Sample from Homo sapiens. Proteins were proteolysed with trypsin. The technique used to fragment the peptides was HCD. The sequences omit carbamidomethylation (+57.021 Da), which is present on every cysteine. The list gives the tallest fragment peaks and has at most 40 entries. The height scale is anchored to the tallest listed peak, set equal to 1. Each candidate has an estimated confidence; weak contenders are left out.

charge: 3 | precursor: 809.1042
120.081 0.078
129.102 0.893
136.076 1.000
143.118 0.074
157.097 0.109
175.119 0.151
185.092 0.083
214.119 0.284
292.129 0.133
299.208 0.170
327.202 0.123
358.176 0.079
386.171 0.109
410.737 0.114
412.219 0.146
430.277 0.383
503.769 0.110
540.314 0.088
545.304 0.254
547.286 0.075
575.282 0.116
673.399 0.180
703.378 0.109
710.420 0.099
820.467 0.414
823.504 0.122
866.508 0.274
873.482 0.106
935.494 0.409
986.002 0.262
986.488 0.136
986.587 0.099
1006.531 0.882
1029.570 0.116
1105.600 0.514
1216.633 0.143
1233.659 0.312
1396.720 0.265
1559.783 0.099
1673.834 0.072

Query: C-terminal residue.
Arginine, i.e. R.

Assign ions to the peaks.
y1 +R (175.119); y4 +ALA (430.277); y5 +D (545.304); y6 +K (673.399); y7 +F (820.467); y7^2 (410.737); y8 +D (935.494); y9 +A (1006.531); y9^2 (503.769); y10 +V (1105.600); y11 +Q (1233.659); y12 +Y (1396.720); y13 +Y (1559.783); y14 +N (1673.834); y17^2 +PSI (986.002); b1 +[+43.0058]-L (157.097); b2 +G (214.119); b3 +I (327.202); b8 (866.508); b9 +Y (1029.570); y11-NH3 (1216.633); a1 (129.102); a3 (299.208); int PS (185.092); int YQ (292.129); int PSIN (412.219); int PSINY (575.282); immonium F (120.081); immonium Y (136.076)

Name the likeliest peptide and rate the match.
- [+43.0058]-LGIKPSINYYQVADFKDALAR (firm)

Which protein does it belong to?
Ribonuclease T2 (RNASET2, O00584), residues 154 to 174.

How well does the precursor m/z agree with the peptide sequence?
m/z calculated: 809.1007. Resulting error: +4.4 ppm.